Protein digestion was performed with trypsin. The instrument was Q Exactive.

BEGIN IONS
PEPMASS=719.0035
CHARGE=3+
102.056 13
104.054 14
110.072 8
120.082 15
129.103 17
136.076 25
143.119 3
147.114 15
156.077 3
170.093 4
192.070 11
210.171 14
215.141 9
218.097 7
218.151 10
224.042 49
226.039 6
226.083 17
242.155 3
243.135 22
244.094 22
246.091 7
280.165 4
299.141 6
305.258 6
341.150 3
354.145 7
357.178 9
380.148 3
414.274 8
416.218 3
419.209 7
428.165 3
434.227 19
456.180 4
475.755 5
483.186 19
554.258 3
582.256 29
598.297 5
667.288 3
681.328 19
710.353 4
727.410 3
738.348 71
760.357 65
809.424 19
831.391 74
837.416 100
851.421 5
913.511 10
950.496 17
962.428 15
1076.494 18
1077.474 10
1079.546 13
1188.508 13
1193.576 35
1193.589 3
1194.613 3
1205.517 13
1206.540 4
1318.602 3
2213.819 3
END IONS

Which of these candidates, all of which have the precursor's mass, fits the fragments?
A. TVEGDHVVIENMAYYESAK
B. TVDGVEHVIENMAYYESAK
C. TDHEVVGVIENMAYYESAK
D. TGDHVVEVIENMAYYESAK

Final answer: C, TDHEVVGVIENMAYYESAK. The b and y ion matches total 15 for A, 15 for B, 19 for C and 15 for D.

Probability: 99%
Peak identities: imm. E 102.06, imm. M 104.05, imm. H 110.07, y1-H2O+ 129.10, imm. Y 136.08, y1+ 147.11, int. IE-CO 215.14, int. NM-CO 218.10, y2+ 218.15, int. EN-H2O 226.08, int. IE 243.14, int. EN 244.09, int. NM 246.09, b3+ 354.15, int. IEN 357.18, int. YES 380.15, y4-H2O+ 416.22, b8++ 419.21, y4+ 434.23, int. YYE 456.18, b9++ 475.76, b4+ 483.19, a5+ 554.26, b5+ 582.26, b6+ 681.33, a7+ 710.35, b7+ 738.35, y6+ 760.36, a8+ 809.42, y7+ 831.39, b8+ 837.42, b9+ 950.50, y8+ 962.43, y9+ 1076.49, b10+ 1079.55, y10-NH3+ 1188.51, b11+ 1193.58, y10+ 1205.52, y11+ 1318.60